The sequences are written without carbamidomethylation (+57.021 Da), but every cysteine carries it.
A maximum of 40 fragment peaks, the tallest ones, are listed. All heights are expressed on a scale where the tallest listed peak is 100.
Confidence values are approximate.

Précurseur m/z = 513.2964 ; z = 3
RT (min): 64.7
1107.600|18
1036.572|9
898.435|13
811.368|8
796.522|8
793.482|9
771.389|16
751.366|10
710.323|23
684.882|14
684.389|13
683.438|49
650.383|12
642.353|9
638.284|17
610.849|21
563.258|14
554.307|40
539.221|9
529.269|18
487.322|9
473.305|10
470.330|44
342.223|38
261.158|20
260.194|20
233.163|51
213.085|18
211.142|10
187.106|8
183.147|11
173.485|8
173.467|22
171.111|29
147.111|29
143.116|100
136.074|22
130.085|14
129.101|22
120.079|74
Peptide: AVFLADQSHVPILK (prob. 0.99)
Modifications: none | Formula: C72H116N18O19 | Calculated mass: 1536.8664 Da | Intensity explained: 59% | Cleavages seen: 8 of 13 | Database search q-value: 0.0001 | Observed mass: 1536.867 Da | Residues whose order the peaks leave open: A1-V2, D6-Q7, S8-V10, P11-I12
Identified fragments: 120.08 is imm F, 129.10 is y1-H2O, 130.09 is y1-NH3, 143.12 is a2, 147.11 is y1, 171.11 is b2, 183.15 is internal PI-CO, 211.14 is internal PI, 233.16 is internal FL-CO, 260.19 is y2, 261.16 is internal FL, 470.33 is y4, 554.31 is y10++, 610.85 is y11++, 793.48 is y7, 1036.57 is y9, 1107.60 is y10
Another precursor seems to contribute: LRDSGIELYAIGVK/3 at m/z 511.96, with 487.32 is y5, 529.27 is b5, 642.35 is b6, 650.38 is y6, 771.39 is b7

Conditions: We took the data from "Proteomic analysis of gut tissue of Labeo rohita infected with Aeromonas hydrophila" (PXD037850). Organism(s): Labeo rohita. Sample details: material: intestine tissue; treatment: vehicle (PBS injection); time: 48 hours post infection. The digestion used trypsin. Precursors were fragmented using HCD; instrument: Orbitrap Fusion.